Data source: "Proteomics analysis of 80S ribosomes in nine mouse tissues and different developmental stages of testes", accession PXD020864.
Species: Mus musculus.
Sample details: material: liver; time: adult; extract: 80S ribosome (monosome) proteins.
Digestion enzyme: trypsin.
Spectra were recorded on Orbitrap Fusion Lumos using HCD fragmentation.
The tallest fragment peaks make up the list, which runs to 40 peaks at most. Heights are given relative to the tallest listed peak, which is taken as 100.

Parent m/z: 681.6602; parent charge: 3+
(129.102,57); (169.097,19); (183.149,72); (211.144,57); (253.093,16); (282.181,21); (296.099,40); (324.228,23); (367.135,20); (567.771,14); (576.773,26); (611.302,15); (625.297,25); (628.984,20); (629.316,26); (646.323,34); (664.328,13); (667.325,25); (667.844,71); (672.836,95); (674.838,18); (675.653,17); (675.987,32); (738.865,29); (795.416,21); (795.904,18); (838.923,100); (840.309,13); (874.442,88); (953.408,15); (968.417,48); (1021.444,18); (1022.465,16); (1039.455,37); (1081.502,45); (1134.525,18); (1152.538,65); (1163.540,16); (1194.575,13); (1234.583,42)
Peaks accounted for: 838.923: y(15)²⁺, 874.442: y(16)²⁺, 296.099: b(2), 1039.455: b(9), 675.987: prec-NH3³⁺, 738.865: y(13)²⁺, 629.316: y(17)³⁺ M+1, 367.135: b(3), 628.984: y(17)³⁺, 1021.444: b(9)-H2O, 674.838: y(12)²⁺, 675.653: prec-H2O³⁺
Peptide call: (+43.01)-DHASIQMNVAEVDRTTGR, probability 0.25